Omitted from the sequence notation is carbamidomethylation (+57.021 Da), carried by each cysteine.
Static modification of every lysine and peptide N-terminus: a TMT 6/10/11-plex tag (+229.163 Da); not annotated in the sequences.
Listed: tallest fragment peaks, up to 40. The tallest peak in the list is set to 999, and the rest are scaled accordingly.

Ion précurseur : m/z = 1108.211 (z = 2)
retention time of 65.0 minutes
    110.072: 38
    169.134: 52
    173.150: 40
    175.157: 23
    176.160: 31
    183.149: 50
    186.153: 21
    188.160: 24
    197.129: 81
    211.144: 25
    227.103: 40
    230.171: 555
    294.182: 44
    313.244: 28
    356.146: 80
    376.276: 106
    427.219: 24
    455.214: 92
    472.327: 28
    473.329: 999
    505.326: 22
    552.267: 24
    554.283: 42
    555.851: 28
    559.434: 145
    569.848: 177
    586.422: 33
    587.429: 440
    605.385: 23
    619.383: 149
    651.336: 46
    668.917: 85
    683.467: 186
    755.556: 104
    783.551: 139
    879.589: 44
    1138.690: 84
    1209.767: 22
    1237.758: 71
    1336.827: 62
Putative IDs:
* KPVPEEVVPVPIPK (very strong)
Mods: only the fixed ones
Theoretical neutral mass: 2214.3960 Da
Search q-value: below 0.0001
Source protein: Titin (Ttn, A2ASS6)
Taxon: Mus musculus
Neutral mass: 2214.407 Da
Residues whose order the peaks leave open: P2-V3, P4-E6, P9-V10, P11-I12
Fragment ions:
473.329: y2
230.171: whole tag
587.429: b1
683.467: y4
619.383: b7^2
559.434: a1
783.551: b3
376.276: y1
755.556: a3
455.214: int. VPEE
668.917: b8^2
1138.690: b6
197.129: int. PV
356.146: int. PEE
1237.758: b7
1336.827: b8
169.134: int. PV-28
183.149: int. PI-28
651.336: int. PVPEEV
879.589: y6
294.182: int. PVP
554.283: int. PEEVV
227.103: int. PE
211.144: int. PI
552.267: int. PVPEE
1209.767: a7

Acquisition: The sample comes from Mus musculus. Conditions of this sample: material: skeletal muscle. The digestion used trypsin. The data come from Q Exactive HF.